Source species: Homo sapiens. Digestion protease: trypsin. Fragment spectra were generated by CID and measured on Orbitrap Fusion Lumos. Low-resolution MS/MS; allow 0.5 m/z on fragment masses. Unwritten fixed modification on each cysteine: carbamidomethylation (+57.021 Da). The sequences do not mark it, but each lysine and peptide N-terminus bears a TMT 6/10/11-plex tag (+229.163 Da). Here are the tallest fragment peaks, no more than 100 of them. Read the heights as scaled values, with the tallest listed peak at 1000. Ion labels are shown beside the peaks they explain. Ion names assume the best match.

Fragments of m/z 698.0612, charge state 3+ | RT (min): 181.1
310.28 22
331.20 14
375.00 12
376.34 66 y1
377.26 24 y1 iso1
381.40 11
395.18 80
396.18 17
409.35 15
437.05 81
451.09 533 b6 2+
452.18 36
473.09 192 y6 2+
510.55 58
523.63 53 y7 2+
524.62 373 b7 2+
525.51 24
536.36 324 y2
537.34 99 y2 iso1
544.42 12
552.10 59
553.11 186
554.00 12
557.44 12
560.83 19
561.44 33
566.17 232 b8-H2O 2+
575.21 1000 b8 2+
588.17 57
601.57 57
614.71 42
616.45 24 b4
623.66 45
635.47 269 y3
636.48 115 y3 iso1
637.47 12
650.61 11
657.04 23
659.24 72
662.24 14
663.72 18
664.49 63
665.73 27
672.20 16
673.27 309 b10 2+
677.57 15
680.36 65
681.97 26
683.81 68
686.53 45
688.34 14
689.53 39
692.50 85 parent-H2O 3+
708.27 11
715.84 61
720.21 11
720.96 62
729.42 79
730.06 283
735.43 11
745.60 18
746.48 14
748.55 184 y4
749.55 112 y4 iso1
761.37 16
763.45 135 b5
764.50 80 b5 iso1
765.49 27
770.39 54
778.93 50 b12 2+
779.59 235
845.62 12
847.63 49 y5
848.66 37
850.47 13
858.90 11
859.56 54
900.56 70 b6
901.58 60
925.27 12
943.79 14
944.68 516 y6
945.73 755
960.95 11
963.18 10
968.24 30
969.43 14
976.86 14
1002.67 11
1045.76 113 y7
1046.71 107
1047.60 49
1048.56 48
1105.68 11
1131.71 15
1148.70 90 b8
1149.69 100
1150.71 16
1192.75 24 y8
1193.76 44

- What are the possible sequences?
  1. EGISFHFTPVLVCK | 99%

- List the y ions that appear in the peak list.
  y1, y2, y3, y4, y5, y6, y7 and y8.

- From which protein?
  ADP-dependent glucokinase (ADPGK, Q9BRR6), residues 458 to 471.

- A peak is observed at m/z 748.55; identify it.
  Peak m/z 748.55 -> y4: the last 4 residues (LVCK), charge 1+.